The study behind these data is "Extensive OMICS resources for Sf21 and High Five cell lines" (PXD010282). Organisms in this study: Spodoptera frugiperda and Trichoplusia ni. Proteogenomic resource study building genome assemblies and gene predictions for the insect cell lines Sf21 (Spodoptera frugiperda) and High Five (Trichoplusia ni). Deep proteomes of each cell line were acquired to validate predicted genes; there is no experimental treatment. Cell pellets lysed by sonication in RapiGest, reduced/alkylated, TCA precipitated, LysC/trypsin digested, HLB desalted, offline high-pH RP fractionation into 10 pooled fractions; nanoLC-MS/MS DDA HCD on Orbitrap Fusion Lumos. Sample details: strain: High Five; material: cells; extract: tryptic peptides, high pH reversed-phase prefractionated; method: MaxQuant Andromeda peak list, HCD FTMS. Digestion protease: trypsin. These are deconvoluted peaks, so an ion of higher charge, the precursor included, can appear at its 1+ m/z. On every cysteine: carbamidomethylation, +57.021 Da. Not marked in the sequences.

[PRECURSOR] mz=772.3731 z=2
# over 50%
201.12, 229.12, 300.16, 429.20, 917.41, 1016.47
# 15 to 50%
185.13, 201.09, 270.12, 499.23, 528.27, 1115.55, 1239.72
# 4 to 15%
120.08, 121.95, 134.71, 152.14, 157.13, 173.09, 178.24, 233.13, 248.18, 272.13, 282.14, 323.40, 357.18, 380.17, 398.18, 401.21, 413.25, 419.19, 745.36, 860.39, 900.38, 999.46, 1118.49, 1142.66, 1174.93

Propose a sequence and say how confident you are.
DLAEVVGDFVTQHN
Conf.: 99%

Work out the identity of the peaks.
917.41 (y8+) | 300.16 (b3+) | 1016.47 (y9+) | 429.20 (b4+) | 229.12 (b2+) | 201.12 (a2+) | 270.12 (y2+) | 499.23 (y4+) | 201.09 (internal AE) | 1115.55 (y10+) | 528.27 (b5+) | 185.13 (internal LA) | 745.36 (y6+) | 157.13 (internal LA-CO) | 380.17 (y3-H2O+) | 999.46 (y9-NH3+) | 860.39 (y7+) | 272.13 (internal VGD) | 900.38 (y8-NH3+) | 419.19 (internal VGDF) | 401.21 (a4+) | 398.18 (y3+) | 120.08 (immonium F) | 282.14 (b3-H2O+) | 173.09 (internal AE-CO)